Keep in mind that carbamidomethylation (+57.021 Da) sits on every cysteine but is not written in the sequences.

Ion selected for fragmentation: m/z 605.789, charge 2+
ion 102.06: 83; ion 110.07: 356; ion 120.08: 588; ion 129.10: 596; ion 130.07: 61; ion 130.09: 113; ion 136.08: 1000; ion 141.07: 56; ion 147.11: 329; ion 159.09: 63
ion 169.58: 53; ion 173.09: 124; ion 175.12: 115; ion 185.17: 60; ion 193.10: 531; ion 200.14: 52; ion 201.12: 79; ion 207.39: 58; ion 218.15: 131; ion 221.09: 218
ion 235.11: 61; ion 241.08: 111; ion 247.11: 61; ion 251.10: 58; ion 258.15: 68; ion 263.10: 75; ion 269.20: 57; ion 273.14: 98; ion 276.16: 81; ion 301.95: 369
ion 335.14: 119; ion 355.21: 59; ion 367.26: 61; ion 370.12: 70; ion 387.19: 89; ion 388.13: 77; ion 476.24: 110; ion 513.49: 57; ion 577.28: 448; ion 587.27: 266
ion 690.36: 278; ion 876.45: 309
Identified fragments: 147.11 [y1] | 276.16 [y2] | 476.24 [y4] | 577.28 [y5] | 690.36 [y6] | 876.45 [y7] | 221.09 [b2] | 335.14 [b3] | 129.10 [y1-H2O] | 130.09 [y1-NH3] | 258.15 [y2-H2O] | 387.19 [y3-H2O] | 193.10 [a2] | 173.09 [internal TA] | 102.06 [immonium E] | 136.08 [immonium Y] | 159.09 [immonium W]
Plausible peptides:
  GYNWITAEEK [secure]
Modifications: none
Molecular formula: C55H79N13O18
Share of listed intensity explained: 60%
Bond coverage: 7 of 9
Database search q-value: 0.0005
Observed mass: 1209.563 Da
Stretches of unproven order: G1-Y2, A7-E8

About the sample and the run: Taxonomy: Arabidopsis thaliana. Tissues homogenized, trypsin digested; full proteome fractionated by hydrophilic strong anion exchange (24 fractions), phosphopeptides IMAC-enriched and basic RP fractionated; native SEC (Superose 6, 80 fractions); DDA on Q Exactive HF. The sample: strain: Columbia-0; genotype: wild type. Proteolysis: trypsin. The instrument in this experiment was Q Exactive HF; ions were fragmented by HCD.